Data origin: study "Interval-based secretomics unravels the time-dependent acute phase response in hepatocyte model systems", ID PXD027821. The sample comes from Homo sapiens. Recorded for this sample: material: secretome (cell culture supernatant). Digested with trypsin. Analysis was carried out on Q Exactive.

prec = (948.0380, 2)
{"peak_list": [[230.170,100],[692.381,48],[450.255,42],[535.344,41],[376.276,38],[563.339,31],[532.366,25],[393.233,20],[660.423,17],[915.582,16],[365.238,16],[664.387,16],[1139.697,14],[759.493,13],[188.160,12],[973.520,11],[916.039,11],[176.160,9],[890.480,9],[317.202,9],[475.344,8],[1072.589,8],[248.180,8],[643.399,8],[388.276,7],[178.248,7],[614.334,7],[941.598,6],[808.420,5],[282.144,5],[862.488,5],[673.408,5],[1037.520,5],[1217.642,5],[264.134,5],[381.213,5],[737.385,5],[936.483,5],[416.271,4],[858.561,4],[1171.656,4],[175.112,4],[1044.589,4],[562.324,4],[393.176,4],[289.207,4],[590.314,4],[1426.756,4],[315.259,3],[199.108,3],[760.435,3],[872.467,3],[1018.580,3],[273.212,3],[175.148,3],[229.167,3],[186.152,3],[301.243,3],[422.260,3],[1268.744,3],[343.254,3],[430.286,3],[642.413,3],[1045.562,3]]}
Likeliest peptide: [TMT6plex]-YGIEPTM[Oxidation]VVQGVK[TMT6plex]
Assignment confidence: firm, 99%
Modified residues: a TMT 6/10/11-plex tag on the N-terminus, oxidation on M7 and a TMT 6/10/11-plex tag on K13 | Bonds covered: 11 of 12 | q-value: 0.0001 | From protein: Ubiquitin-like modifier-activating enzyme 6 (UBA6, A0AVT1) | Position in protein: 979-991 | Organism: Homo sapiens | Observed mass: 1894.061 Da | Residues the ladder does not order: P5-T6
Assigned peaks: 376.276 (y(1)), 475.344 (y(2)), 532.366 (y(3)), 660.423 (y(4)), 759.493 (y(5)), 858.561 (y(6)), 393.233 (b(1)), 450.255 (b(2)), 563.339 (b(3)), 692.381 (b(4)), 890.480 (b(6)), 1037.520 (b(7)), 642.413 (y(4)-H2O), 643.399 (y(4)-NH3), 941.598 (y(7)-CH4SO), 1139.697 (y(9)-CH4SO), 1268.744 (y(10)-CH4SO), 872.467 (b(6)-H2O), 973.520 (b(7)-CH4SO), 1072.589 (b(8)-CH4SO), 1171.656 (b(9)-CH4SO), 1217.642 (b(9)-H2O), 365.238 (a(1)), 422.260 (a(2)), 535.344 (a(3)), 664.387 (a(4)), 862.488 (a(6)), 916.039 (precursor-CH4SO(2+)), 199.108 (int(PT)), 230.170 (cleaved tag)